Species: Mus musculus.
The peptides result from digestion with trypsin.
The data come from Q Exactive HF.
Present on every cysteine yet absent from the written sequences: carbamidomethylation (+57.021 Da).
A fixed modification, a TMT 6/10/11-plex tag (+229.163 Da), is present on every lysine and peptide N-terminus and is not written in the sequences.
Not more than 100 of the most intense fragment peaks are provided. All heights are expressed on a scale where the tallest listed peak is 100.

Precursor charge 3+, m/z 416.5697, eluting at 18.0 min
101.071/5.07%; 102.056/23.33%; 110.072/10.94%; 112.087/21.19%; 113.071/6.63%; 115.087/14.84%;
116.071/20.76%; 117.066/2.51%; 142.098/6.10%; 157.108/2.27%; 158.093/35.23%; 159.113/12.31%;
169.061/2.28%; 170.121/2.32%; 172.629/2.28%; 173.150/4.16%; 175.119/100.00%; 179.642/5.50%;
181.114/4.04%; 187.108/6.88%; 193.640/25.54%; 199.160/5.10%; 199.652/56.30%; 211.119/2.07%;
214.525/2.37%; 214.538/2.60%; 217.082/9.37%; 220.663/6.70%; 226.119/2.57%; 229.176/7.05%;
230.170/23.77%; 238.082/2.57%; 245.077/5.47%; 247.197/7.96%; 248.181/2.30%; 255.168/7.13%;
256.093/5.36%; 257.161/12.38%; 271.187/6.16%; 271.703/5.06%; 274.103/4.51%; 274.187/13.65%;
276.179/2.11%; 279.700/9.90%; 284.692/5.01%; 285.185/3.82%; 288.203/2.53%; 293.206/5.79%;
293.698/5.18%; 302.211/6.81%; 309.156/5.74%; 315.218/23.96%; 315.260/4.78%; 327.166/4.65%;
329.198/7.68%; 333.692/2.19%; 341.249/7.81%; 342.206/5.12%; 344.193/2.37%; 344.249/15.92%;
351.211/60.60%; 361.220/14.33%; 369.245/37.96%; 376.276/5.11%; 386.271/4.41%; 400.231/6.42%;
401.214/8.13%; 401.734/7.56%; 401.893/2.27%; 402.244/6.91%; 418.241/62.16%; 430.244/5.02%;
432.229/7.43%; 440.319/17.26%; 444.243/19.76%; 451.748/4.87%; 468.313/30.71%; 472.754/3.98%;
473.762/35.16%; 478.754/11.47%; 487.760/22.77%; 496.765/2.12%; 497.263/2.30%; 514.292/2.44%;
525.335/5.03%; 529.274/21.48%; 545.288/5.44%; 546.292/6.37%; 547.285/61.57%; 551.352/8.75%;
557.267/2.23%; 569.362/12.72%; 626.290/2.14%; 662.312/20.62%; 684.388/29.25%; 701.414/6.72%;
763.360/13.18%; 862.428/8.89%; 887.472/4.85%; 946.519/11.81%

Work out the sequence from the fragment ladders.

At charge 3+, a precursor m/z of 416.5697 gives a neutral mass of 1246.687 Da.

Series: y; read from: C-terminus; start: water plus a proton (19.018):
y1 175.119: +156.101 = R
y2 274.187: +99.068 = V
y3 361.220: +87.033 = S
y4 418.241: +57.021 = G
y5 547.285: +129.044 = E
y6 662.312: +115.027 = D
y7 763.360: +101.048 = T
y8 862.428: +99.068 = V
MH+ exceeds the last y ion by 385.27, corresponding to R with the terminal +229.16

Take a proton (1.007) as the start and read the b series from the N-terminus:
b1 386.271: +385.264 = R with the terminal +229.16
b(n) 701.414: +315.143 = an open gap
b(n) 887.472: +186.058 = a gap that fits A + D, or E + G (order open)
Last b -> MH+ - H2O (whole peptide): 342.21 = an open gap

Spectrum assigned to RVTDEGSVR (calc. 1246.683 Da).

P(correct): 99%
Peak annotations: 175.119 y1 +R; 274.187 y2 +V; 361.220 y3 +S; 181.114 y3 2+; 418.241 y4 +G; 547.285 y5 +E; 662.312 y6 +D; 763.360 y7 +T; 862.428 y8 +V; 386.271 b1 +R; 193.640 b1 2+; 293.698 b3 2+ +VT; 701.414 b4 +D; 351.211 b4 2+; 887.472 b6 +EG; 444.243 b6 2+; 487.760 b7 2+ +S; 157.108 y1-H2O; 158.093 y1-NH3; 257.161 y2-NH3; 344.193 y3-NH3; 400.231 y4-H2O; 401.214 y4-NH3; 529.274 y5-H2O; 468.313 b2-NH3; 569.362 b3-NH3; 284.692 b3-H2O 2+; 285.185 b3-NH3 2+; 684.388 b4-NH3; 342.206 b4-H2O 2+; 478.754 b7-H2O 2+; 159.113 int. SV-CO; 187.108 int. SV; 217.082 int. TD; 245.077 int. DE; 256.093 int. EGS-H2O; 274.103 int. EGS; 102.056 imm(E); 112.087 imm(R-NH3); 230.170 whole tag